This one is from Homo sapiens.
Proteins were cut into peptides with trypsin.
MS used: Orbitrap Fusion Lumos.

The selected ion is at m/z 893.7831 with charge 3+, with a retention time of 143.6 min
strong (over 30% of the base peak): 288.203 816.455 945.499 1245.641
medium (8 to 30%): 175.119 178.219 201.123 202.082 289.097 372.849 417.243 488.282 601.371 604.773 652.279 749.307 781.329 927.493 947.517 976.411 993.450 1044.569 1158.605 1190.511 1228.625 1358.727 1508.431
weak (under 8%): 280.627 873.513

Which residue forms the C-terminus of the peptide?
The residue is arginine (R).

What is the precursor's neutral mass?
That works out to 2678.327 Da: (m/z − 1.00728) × 3.

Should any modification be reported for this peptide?
Yes. The peptide carries the following: carbamidomethylation on C3.

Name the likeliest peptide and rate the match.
{"YSC(cam)QLNQVQSLISNVESQLAEIR": "99%"}

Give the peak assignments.
y1 at 175.119; int SL at 201.123; int SN at 202.082; y2 at 288.203; int C(cam)Q at 289.097; y3 at 417.243; y4 at 488.282; y5 at 601.371; b5 at 652.279; y7 at 816.455; y8-H2O at 927.493; y8 at 945.499; b8-NH3 at 976.411; b8 at 993.450; y9 at 1044.569; y10 at 1158.605; y11-NH3 at 1228.625; y11 at 1245.641; y12 at 1358.727

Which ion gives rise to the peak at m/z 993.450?
Ion b8 is the peak at m/z 993.450: the first 8 residues (YSCQLNQV), charge 1+.

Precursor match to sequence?
Calculated m/z 893.7851 implies an error of -2.2 ppm.